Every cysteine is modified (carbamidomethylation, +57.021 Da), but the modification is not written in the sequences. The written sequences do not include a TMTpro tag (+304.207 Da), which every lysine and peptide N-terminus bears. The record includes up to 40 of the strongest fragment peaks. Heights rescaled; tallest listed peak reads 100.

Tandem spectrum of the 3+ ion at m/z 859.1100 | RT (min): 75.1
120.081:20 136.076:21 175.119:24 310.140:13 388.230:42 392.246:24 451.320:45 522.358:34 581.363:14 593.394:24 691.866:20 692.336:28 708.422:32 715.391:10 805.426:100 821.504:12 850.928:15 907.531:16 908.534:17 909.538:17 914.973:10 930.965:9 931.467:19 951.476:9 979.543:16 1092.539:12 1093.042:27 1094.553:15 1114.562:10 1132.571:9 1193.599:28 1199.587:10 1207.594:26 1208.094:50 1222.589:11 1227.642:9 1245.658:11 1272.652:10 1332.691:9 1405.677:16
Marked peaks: 388.23 [y3], 1193.60 [y10], 1093.04 [y19++ isotope], 392.25 [b1], 175.12 [y1], 691.87 [b10++], 120.08 [imm(F)], 931.47 [y16++ isotope], 1405.68 [y12], 1094.55 [b17++], 1092.54 [y19++], 715.39 [b4], 914.97 [b14++], 930.97 [y16++], 951.48 [y8]
Candidates:
  SPPELGERPDEIGFIMDNVR, probability 0.90
Modifications: only the fixed ones
Chemical formula: C106[13C]7H180N28[15N]2O36S
Monoisotopic mass: 2574.3073 Da
Share of listed intensity explained: 34%
Backbone bonds with an ion: 8 of 19
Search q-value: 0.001
Protein: Plexin-A1 (Plxna1, P70206)
Position in protein: 1113-1132
Organism: Mus musculus
Order not shown by the fragments: P2-E4, L5-R8, P9-D10, E11-I12, G13-F14, I15-D17, N18-V19

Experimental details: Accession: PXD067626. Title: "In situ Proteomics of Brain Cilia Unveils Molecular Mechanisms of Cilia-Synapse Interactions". The sample was taken from Mus musculus. Conditions of this sample: extract: streptavidin-enriched biotinylated proteins; fraction: fraction 4. Digestion: trypsin. Frag. method: HCD.